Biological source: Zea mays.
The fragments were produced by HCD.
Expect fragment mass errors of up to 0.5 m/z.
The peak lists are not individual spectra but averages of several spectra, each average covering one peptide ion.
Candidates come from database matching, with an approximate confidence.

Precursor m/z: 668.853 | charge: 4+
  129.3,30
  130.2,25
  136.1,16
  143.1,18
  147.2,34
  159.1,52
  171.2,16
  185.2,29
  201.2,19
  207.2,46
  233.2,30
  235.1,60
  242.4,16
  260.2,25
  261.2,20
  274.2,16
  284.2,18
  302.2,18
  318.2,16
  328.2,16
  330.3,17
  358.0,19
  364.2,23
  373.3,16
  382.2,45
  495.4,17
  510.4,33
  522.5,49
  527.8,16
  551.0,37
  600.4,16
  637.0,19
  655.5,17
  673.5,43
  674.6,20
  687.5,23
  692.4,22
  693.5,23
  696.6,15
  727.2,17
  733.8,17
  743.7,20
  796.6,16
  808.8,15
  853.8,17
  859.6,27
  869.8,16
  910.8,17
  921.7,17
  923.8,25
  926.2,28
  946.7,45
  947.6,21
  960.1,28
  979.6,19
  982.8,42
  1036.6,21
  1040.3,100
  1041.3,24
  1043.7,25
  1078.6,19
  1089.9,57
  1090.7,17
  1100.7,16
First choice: M[Oxidation]SFLVDILRPTPGEGPSWYHLLK
How sure: very high
Modifications: oxidation on M1
Backbone bonds with an ion: 17 of 22
Order taken from the database: M1-S2, R9-T11, P12-E14
Peak identities: 136.1 imm. Y | 147.2 y(1)+ | 159.1 imm. W | 207.2 a(2)+ | 235.1 b(2)+ | 260.2 y(2)+ | 364.2 b(3)-H2O+ | 373.3 y(3)+ | 382.2 b(3)+ | 495.4 b(4)+ | 510.4 y(4)+ | 522.5 y(8)++ | 551.0 y(9)++ | 655.5 y(5)-H2O+ or y(17)+++ | 673.5 y(5)+ | 674.6 y(5)+ iso1 | 692.4 y(12)++ | 859.6 y(6)+ | 869.8 y(15)++ | 926.2 y(16)++ | 946.7 y(7)+ | 947.6 y(7)+ iso1 | 982.8 y(17)++ | 1040.3 y(18)++ | 1043.7 y(8)+ | 1089.9 y(19)++ | 1100.7 y(9)+